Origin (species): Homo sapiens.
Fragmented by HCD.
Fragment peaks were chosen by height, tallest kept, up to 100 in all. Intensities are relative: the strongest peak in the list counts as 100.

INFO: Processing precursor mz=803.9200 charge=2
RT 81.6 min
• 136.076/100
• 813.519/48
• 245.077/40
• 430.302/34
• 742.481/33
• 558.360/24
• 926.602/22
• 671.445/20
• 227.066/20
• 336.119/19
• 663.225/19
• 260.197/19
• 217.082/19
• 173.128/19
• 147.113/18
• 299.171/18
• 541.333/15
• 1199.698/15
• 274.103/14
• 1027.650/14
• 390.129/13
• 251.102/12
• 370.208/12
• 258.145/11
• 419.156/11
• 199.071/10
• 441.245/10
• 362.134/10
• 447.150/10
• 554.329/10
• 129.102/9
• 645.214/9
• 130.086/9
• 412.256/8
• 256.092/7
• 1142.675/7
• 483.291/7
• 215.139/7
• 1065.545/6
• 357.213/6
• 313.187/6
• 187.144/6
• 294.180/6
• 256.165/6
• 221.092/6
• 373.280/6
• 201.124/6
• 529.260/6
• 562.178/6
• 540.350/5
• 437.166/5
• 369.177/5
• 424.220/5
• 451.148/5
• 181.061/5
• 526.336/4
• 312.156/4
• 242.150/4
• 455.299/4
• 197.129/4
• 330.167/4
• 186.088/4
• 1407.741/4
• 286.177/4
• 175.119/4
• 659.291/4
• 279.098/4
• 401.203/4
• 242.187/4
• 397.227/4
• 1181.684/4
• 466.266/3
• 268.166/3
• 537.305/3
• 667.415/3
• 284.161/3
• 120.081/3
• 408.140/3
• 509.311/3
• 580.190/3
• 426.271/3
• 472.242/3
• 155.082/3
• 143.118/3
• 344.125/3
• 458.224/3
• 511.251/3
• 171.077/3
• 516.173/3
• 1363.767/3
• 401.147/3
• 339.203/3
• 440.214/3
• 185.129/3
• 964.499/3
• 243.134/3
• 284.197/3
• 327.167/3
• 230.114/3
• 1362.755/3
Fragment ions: y1 +K (147.113), y2 +L (260.197), y3 +L (373.280), y4 +G (430.302), y5 +Q (558.360), y6 +I (671.445), y7 +A (742.481), y8 +A (813.519), y9 +L (926.602), y10 +T (1027.650), y11 +D (1142.675), y12 +G (1199.698), y13 +Y (1362.755), b2 +ED (245.077), b3 +Y (408.140), b5 +GD (580.190), y1-H2O (129.102), y1-NH3 (130.086), y2-H2O (242.187), y5-NH3 (541.333), y12-H2O (1181.684), b2-H2O (227.066), b3-H2O (390.129), b4-H2O (447.150), b5-H2O (562.178), b6-H2O (663.225), a2 (217.082), internal LA (185.129), internal QG (186.088), internal TL-CO (187.144), internal TL-H2O (197.129), internal TL (215.139), internal YG (221.092), internal IQ (242.150), internal DY-CO (251.102), internal GDT-H2O (256.092), internal LAA (256.165), internal TLA-H2O (268.166), internal GDT (274.103), internal DY (279.098), internal GLL (284.197), internal TLA (286.177), internal IQG (299.171), internal DTL-H2O (312.156), internal AIQ (313.187), internal DTL (330.167), internal DYG (336.119), internal TLAA (357.213), internal AIQG (370.208), internal DTLA (401.203), internal IQGL (412.256), internal YGDT (437.166), internal DYGD (451.148), immonium Y (136.076), y13 iso1 (1363.767)
Leading candidate: EDYGDTLAAIQGLLK - confident
Mods: none; Elemental formula: C71H115N17O25; Mass error: +0.3 ppm; Backbone bonds with an ion: 13 of 14; Protein match: Spectrin alpha chain, non-erythrocytic 1 (SPTAN1, Q13813); Residues: 1896-1910